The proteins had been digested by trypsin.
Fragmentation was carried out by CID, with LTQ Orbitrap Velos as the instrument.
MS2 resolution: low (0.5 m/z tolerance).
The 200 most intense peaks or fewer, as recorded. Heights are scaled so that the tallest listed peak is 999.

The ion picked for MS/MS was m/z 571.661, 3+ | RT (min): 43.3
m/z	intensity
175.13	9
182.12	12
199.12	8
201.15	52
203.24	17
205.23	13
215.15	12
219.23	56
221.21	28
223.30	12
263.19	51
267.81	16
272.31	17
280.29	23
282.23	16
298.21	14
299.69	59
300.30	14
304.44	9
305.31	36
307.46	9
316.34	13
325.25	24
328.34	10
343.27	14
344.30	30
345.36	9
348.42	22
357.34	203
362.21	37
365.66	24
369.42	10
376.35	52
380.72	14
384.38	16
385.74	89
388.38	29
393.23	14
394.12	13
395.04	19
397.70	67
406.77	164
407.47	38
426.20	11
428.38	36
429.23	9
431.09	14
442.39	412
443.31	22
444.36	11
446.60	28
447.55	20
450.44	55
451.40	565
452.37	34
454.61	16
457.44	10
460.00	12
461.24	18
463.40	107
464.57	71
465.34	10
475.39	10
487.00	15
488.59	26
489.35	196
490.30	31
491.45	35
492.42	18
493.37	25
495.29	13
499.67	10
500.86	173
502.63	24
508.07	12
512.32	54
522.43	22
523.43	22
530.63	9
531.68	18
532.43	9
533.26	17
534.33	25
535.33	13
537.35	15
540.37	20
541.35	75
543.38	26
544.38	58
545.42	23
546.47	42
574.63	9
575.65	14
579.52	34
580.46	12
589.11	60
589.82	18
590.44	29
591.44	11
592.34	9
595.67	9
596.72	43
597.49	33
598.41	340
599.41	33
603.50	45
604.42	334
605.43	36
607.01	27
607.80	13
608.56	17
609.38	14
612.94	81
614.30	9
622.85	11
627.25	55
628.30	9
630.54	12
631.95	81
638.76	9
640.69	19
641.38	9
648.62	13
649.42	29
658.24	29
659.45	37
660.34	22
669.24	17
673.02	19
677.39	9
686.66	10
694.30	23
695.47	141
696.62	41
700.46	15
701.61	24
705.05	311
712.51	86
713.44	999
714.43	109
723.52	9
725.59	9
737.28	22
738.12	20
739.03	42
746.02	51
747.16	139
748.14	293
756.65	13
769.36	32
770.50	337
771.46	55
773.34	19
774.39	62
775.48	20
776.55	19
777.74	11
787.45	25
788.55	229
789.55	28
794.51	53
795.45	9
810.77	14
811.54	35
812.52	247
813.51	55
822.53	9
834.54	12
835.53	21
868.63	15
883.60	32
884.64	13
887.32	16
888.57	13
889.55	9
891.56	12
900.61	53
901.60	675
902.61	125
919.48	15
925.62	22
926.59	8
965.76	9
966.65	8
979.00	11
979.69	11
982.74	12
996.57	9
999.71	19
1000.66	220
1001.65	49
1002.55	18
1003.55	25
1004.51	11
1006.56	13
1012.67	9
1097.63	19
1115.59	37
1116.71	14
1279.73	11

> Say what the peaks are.
357.34 -> y3^2, 376.35 -> b1, 385.74 -> b5-18^2, 406.77 -> y4^2, 442.39 -> b6-18^2, 451.40 -> y1, 452.37 -> y1 iso1, 463.40 -> y5^2, 489.35 -> b2, 490.30 -> b2 iso1, 500.86 -> b7^2, 598.41 -> y2, 599.41 -> y2 iso1, 604.42 -> b3, 605.43 -> b3 iso1, 612.94 -> y8^2, 631.95 -> b9^2, 695.47 -> y3-18, 696.62 -> y3-18 iso1, 701.61 -> b4, 713.44 -> y3, 714.43 -> y3 iso1, 770.50 -> b5-18, 771.46 -> b5-18 iso1, 788.55 -> b5, 789.55 -> b5 iso1, 794.51 -> y4-18, 795.45 -> y4-18 iso1, 812.52 -> y4, 813.51 -> y4 iso1, 883.60 -> b6-18, 884.64 -> b6-18 iso1, 901.60 -> b6, 902.61 -> b6 iso1, 925.62 -> y5, 926.59 -> y5 iso1, 1000.66 -> b7, 1001.65 -> b7 iso1, 1115.59 -> b8, 1116.71 -> b8 iso1

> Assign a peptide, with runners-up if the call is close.
[+304.2054]-AIDPSLVDM[+15.9949]K[+304.2054], 99%

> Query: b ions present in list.
b1, b2, b3, b4, b5, b6, b7, b8 and b9.

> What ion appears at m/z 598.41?
The ion y2 gives the peak at m/z 598.41; it corresponds to the last 2 residues (MK), charge 1+.

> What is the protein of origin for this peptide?
Calmin (Clmn, A0A8I5ZQ75, Rattus norvegicus), residues 227 to 236 (shared; other genes: 1).